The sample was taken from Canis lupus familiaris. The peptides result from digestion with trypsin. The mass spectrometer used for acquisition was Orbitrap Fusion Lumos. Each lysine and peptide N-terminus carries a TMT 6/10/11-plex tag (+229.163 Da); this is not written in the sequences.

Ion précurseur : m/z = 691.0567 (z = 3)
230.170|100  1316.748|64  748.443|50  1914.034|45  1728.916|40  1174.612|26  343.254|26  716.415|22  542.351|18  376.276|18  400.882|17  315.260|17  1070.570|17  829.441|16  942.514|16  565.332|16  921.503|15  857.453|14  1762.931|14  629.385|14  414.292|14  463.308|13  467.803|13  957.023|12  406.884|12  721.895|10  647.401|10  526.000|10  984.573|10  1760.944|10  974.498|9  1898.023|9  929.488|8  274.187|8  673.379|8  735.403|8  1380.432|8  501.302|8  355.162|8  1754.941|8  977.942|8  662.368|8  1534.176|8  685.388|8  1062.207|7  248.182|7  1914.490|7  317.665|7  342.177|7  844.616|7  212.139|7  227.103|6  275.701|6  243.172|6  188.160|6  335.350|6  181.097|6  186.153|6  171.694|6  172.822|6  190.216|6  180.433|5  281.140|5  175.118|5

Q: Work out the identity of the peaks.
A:
376.276: y1 +K
463.308: y2 +S
748.443: y5 +PST
501.302: y7 2+ +PR
565.332: y8 2+ +Q
721.895: y11 2+ +SPE
829.441: y13 2+ +QS
1728.916: y14 +A
343.254: b1 +L
414.292: b2 +A
542.351: b3 +Q
629.385: b4 +S
716.415: b5 +S
942.514: b7 +PE
1070.570: b8 +Q
662.368: b10 2+ +PR
984.573: y7-NH3
315.260: a1
685.388: precursor-NH3 3+
355.162: internal PEQ
230.170: intact tag

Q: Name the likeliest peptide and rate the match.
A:
  LAQSSPEQPRPSTSK | 99%

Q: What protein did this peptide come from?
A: PML nuclear body scaffold (A0A8C0Z1H2), residues 542 to 556 (other genes whose proteins hold it: 6).

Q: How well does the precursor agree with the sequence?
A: Calculation gives m/z 691.0564, hence an error of +0.4 ppm.